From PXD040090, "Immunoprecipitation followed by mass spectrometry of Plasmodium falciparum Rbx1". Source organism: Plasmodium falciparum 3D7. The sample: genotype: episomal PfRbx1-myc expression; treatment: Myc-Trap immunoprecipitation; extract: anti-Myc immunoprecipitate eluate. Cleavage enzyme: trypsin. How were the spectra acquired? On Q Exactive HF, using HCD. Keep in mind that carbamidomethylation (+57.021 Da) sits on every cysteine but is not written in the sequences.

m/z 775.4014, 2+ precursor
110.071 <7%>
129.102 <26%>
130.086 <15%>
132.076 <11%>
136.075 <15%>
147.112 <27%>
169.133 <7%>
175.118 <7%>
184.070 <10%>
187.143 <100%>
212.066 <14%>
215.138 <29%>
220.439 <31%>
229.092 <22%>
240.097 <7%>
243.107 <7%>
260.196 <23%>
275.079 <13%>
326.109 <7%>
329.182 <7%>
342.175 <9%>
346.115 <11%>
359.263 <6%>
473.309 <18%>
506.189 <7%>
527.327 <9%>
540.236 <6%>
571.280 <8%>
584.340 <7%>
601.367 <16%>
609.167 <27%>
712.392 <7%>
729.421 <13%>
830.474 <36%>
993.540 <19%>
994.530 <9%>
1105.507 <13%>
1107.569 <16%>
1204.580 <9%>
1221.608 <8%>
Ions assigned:
129.102  y1-18
130.086  y1-17
136.075  immonium Y
147.112  y1
187.143  a2
215.138  b2
229.092  internal-NN
243.107  internal-QN
260.196  y2
329.182  b3
342.175  internal-LNN
359.263  y3
473.309  y4
540.236  b5-17
584.340  y5-17
601.367  y5
712.392  y6-17
729.421  y6
830.474  y7
993.540  y8
1107.569  y9
1204.580  y10-17
1221.608  y10
Sequence: TLNNNYTQQNVLK
Confidence in the match: 99%
Mods: none
Elemental formula: C66H108N20O23
Calculated monoisotopic mass: 1548.7896 Da
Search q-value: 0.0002
Protein match: SWIB/MDM2 domain-containing protein (PF3D7_0611400, C6KSV9)
Location: 689-701
Taxon: Plasmodium falciparum
Neutral mass: 1548.788 Da
Order not fixed by the main ion series: T1-L2